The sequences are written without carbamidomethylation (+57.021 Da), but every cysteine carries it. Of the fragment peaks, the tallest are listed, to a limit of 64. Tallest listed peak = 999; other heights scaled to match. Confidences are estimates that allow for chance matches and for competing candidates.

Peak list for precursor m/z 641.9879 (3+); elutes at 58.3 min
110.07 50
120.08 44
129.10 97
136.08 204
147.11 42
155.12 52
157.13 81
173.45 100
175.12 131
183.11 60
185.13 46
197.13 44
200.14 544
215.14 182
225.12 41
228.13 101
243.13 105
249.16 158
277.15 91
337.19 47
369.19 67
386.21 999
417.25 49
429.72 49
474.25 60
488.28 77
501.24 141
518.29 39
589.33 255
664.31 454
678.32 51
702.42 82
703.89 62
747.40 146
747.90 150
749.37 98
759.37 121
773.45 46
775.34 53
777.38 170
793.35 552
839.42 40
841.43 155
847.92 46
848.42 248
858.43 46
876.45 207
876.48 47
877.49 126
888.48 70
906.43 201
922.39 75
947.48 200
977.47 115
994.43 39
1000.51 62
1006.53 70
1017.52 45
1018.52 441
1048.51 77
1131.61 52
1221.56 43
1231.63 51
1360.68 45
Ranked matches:
1) KFDVEGTVAAIEYDPNR [almost certain, 99%]
Formula: C85H130N22O29
Calculated monoisotopic mass: 1922.9374 Da
Mass error: +2.3 ppm
Share of listed intensity explained: 58%
Cleavages seen: 9 of 16
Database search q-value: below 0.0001
Taxon: Sulfurospirillum multivorans
Neutral mass: 1922.942 Da
Residues the ladder does not order: K1-T7, P15-N16
Annotation:
386.21: y3
793.35: y6
664.31: y5
1018.52: b10
876.45: b8
136.08: imm. Y
906.43: y7
947.48: b9
215.14: int(IE-28)
777.38: b7
501.24: y4
175.12: y1
759.37: b7-18
977.47: y8
243.13: int(IE)
157.13: int(AI-28)
1048.51: y9
369.19: y3-17
1000.51: b10-18
474.25: b9^2
775.34: y6-18
1131.61: b11
429.72: b8-18^2
858.43: b8-18
185.13: int(AI)
120.08: imm. F
225.12: int(IE-18)

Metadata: Species listed for the study: Sulfurospirillum multivorans and Sulfurospirillum cavolei NBRC 109482. Sample details: material: cells; extract: crude extract, short SDS gel cleanup. For digestion, trypsin was used. The fragmentation method was HCD, and the measurements were made on Orbitrap Fusion.